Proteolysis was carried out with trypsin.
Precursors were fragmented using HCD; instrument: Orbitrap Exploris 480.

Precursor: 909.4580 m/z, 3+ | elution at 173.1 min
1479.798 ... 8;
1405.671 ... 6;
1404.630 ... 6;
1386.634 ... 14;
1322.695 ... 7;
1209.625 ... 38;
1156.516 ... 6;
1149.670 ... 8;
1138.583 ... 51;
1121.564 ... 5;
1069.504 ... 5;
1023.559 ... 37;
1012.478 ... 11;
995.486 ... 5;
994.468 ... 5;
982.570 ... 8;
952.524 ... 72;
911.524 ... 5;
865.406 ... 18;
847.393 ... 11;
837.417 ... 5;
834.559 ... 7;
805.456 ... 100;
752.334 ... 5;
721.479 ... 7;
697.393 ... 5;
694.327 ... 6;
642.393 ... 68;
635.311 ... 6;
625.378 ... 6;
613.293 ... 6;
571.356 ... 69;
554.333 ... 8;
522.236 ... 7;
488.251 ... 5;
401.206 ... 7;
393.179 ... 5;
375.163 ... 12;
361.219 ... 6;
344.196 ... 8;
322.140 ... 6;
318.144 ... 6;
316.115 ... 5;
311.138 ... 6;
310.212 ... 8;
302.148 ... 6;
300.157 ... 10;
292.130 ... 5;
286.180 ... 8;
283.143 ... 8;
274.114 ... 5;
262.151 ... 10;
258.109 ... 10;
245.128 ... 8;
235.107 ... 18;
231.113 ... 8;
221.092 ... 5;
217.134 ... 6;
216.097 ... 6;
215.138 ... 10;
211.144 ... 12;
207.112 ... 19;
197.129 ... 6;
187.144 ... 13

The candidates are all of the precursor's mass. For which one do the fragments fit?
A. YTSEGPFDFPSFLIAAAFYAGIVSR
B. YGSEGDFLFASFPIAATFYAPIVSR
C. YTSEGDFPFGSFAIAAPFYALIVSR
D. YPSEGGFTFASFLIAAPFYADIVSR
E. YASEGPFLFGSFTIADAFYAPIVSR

YASEGPFLFGSFTIADAFYAPIVSR (E). Matching b and y ions: 2 for A, 8 for B, 2 for C, 6 for D and 19 for E.

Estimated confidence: very strong, 99%
Interpreted peaks: y2 = 262.15, y3 = 361.22, y5 = 571.36, y5 2+ = 286.18, y6 = 642.39, y7 = 805.46, y8 = 952.52, y9 = 1023.56, y10 = 1138.58, y11 = 1209.63, y12 = 1322.70, b2 = 235.11, b3 = 322.14, b7 = 752.33, b8 = 865.41, b9 = 1012.48, b10 = 1069.50, b11 = 1156.52, b13 = 1404.63, y2-NH3 = 245.13, y3-NH3 = 344.20, y5-NH3 = 554.33, y10-NH3 = 1121.56, b8-H2O = 847.39, b9-H2O = 994.47, b13-H2O = 1386.63, a2 = 207.11, a8 = 837.42, internal TI-CO = 187.14, internal TI-H2O = 197.13, internal PI = 211.14, internal TI = 215.14, internal ADA = 258.11, internal FY-CO = 283.14, internal FGS = 292.13, internal IAD = 300.16, internal GPF = 302.15, internal PIV = 310.21, internal FY = 311.14, internal GSFT = 393.18, internal TIAD = 401.21